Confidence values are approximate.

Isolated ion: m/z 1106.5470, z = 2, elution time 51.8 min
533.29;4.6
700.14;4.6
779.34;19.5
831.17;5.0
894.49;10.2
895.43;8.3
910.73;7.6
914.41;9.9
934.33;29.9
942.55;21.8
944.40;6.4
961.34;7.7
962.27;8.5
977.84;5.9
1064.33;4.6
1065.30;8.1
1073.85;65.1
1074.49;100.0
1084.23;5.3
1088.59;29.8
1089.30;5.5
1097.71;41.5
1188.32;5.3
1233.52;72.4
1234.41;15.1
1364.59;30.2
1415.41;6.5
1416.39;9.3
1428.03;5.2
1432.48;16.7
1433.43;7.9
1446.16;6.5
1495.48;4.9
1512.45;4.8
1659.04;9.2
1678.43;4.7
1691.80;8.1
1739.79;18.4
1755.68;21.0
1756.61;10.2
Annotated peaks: 1233.52 = y(11), 1097.71 = precursor-H2O²⁺, 1364.59 = y(12), 934.33 = y(16)²⁺, 779.34 = y(7), 1739.79 = y(15), 1234.41 = y(11) M+1, 894.49 = y(8), 1416.39 = b(12)-NH3, 962.27 = b(8)-NH3, 961.34 = b(8)-H2O, 1415.41 = b(12)-H2O, 831.17 = b(7)-NH3, 700.14 = b(6)-NH3, 533.29 = y(5)
Proposed sequence: QTDKPFMMPIEDVFSITGR
Chance of being right: 90%
Modified residues: none | Monoisotopic mass: 2211.0704 Da | Explained intensity: 43% | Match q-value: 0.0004 | Species: Trichococcus patagoniensis | Precursor neutral mass: 2211.079 Da | Residues whose order the peaks leave open: Q1-D3, P5-M7, P9-E11, V13-F14, S15-R19

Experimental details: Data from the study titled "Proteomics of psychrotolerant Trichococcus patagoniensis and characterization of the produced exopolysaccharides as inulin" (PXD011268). Biological source: Trichococcus patagoniensis. The protease here was trypsin. Acquired on LTQ Orbitrap with CID. Fragments were measured at unit resolution, so match them within 0.5 m/z.